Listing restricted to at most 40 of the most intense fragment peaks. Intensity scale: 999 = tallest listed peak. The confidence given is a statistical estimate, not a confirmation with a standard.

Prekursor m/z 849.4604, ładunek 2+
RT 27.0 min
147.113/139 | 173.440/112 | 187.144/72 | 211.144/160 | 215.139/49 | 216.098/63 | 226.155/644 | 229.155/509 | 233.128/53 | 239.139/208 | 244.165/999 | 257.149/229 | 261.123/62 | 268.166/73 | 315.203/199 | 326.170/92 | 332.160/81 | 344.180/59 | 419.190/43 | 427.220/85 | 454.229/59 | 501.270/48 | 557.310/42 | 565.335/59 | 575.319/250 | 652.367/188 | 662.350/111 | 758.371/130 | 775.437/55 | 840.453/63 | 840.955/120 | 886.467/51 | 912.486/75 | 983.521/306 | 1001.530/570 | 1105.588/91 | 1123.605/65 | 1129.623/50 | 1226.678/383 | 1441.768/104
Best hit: [+42.0106]-TISQPKPELSPYAPK
Match confidence: fairly high, 90%
Mods: acetylation on the N-terminus | Chemical formula: C78H124N18O24 | Monoisotopic mass: 1696.9036 Da | Precursor error: +1.6 ppm | Matched intensity: 89% | Bond coverage: 11 of 14 | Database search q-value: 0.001 | Measured neutral mass: 1696.906 Da | Order not fixed by the main ion series: T1-I2, P7-E8, P11-Y12
Interpreted peaks: y1+ = 147.113, int SQ = 216.098, y2-H2O+ = 226.155, a2+ = 229.155, int PY-CO = 233.128, b2-H2O+ = 239.139, y2+ = 244.165, b2+ = 257.149, int PY = 261.123, y3+ = 315.203, b3-H2O+ = 326.170, int PYA = 332.160, b3+ = 344.180, int SPYA = 419.190, int PELS = 427.220, b4-H2O+ = 454.229, y9++ = 501.270, int PKPEL = 565.335, y5+ = 575.319, int PKPELS = 652.367, y6+ = 662.350, y7+ = 775.437, precursor-H2O++ = 840.453, precursor-H2O++ isotope = 840.955, y8-H2O+ = 886.467, y9-H2O+ = 983.521, y9+ = 1001.530, b10-H2O+ = 1105.588, b10+ = 1123.605, y10+ = 1129.623, y11+ = 1226.678, y13+ = 1441.768

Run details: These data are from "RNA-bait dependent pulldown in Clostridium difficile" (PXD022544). The sample material stems from Clostridioides difficile 630. Recorded for this sample: strain: 630; material: cell lysate; extract: RNA-bait pull-down eluate (streptavidin beads). The protease used was trypsin. How were the spectra acquired? On Orbitrap Fusion, using HCD.